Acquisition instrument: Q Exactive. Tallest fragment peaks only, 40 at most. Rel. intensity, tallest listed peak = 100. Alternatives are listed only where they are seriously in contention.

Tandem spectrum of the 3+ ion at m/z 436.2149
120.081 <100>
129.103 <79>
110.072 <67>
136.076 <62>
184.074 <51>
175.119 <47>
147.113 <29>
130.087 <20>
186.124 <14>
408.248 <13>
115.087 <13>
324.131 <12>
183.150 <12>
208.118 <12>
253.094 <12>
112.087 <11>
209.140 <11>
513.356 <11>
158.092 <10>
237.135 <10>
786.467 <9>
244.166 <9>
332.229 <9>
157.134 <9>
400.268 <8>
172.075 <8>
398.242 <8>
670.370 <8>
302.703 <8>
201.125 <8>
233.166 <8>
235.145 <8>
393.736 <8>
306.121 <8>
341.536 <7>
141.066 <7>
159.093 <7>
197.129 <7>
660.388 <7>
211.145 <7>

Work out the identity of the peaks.
147.113 y1 +K, 244.166 y2 +P, 400.268 y3 +R, 513.356 y4 +L, 324.131 b3 +ADH, 129.103 y1-H2O, 130.087 y1-NH3, 786.467 y7-H3PO4, 393.736 y7-H3PO4²⁺, 306.121 b3-H2O, 110.072 H immonium, 112.087 R-NH3 immonium, 120.081 F immonium

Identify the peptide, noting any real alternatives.
ADHVGS(+79.97)FLRPK, 0.99

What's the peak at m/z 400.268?
m/z 400.268 is labelled y3, which refers to the last 3 residues (RPK), charge 1+.